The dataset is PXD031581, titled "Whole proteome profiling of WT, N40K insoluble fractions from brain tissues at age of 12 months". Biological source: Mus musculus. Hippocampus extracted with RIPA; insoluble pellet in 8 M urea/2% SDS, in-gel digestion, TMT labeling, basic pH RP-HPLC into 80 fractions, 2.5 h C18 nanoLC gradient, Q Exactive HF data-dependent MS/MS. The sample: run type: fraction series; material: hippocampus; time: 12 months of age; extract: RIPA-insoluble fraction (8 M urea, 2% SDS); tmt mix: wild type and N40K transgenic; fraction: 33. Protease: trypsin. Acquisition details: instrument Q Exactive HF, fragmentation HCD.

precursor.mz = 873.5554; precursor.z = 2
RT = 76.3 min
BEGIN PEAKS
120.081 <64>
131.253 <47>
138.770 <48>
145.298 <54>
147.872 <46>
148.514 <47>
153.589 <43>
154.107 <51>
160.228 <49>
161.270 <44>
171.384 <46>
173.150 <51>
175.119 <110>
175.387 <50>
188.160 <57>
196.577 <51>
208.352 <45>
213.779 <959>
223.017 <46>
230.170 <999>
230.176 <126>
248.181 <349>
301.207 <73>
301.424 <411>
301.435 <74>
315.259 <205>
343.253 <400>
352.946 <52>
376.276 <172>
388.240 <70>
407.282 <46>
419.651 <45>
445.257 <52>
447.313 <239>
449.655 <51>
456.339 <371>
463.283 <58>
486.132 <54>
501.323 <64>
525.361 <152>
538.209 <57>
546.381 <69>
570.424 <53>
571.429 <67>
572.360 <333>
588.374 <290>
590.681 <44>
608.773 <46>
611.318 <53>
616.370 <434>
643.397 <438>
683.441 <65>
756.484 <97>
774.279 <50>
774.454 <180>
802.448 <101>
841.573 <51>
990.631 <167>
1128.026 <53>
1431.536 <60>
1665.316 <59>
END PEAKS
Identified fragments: y1+ +K[TMT6plex] at 376.28; y2+ +A at 447.31; y3+ +V at 546.38; y4+ +H at 683.44; y7+ +PPL at 990.63; b1+ +[TMT6plex]-A at 301.21; b2+ +S at 388.24; b3+ +L at 501.32; b4+ +A at 572.36; b5+ +A at 643.40; b6+ +L at 756.48; int(PPLH) at 445.26; intact tag at 230.17
Top hit: [TMT6plex]-ASLAALPPLHVAK[TMT6plex] (99%)
PTMs: a TMT 6/10/11-plex tag on the N-terminus and a TMT 6/10/11-plex tag on K13 | Molecular formula: C76[13C]8H142N18[15N]2O19 | Monoisotopic mass: 1745.0969 Da | Mass error: -0.4 ppm | Intensity explained: 32% | Cleavages seen: 10 of 12 | From protein: Dynactin subunit 1 (Dctn1, O08788) | Location: 1121-1133 | Protein's organism: Mus musculus | Measured neutral mass: 1745.096 Da | Residues the ladder does not order: P7-L9